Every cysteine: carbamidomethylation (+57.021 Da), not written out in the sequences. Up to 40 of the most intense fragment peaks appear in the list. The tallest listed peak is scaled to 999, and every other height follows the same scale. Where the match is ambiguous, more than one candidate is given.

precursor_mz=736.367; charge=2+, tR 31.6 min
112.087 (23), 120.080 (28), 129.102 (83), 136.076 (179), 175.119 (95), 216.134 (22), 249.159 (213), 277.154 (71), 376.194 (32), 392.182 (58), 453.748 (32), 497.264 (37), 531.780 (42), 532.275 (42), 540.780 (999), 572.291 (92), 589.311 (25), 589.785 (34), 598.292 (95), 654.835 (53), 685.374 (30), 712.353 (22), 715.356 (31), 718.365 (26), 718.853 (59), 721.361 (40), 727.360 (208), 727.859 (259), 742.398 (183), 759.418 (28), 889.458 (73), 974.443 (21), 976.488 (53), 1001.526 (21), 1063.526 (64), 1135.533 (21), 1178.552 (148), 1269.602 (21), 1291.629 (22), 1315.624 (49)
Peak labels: y1 at 175.119, y3 at 376.194, y5 at 589.311, y7 at 759.418, y8++ at 453.748, y9++ at 497.264, y10++ at 540.780, y11++ at 598.292, y12++ at 654.835, b2 at 277.154, b3 at 392.182, y5-NH3 at 572.291, y6-NH3 at 685.374, y7-NH3 at 742.398, y8-NH3 at 889.458, y9-NH3 at 976.488, y10-NH3 at 1063.526, y10-H2O++ at 531.780, y11-NH3 at 1178.552, y11-NH3++ at 589.785, y12-NH3 at 1291.629, a2 at 249.159, p-H2O++ at 727.360, p-NH3++ at 727.859, immonium R-NH3 at 112.087, immonium F at 120.080, immonium Y at 136.076
Ranking:
1) YLDSSFGLGRNSR	0.99
Mods: none
Molecular formula: C63H98N20O21
Monoisotopic mass: 1470.7215 Da
Explained intensity: 87%
Cleavages seen: 9 of 12

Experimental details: Sample conditions: run type: standard. MS/MS fragmentation: HCD. No biological sample was used; the peptides were synthesised.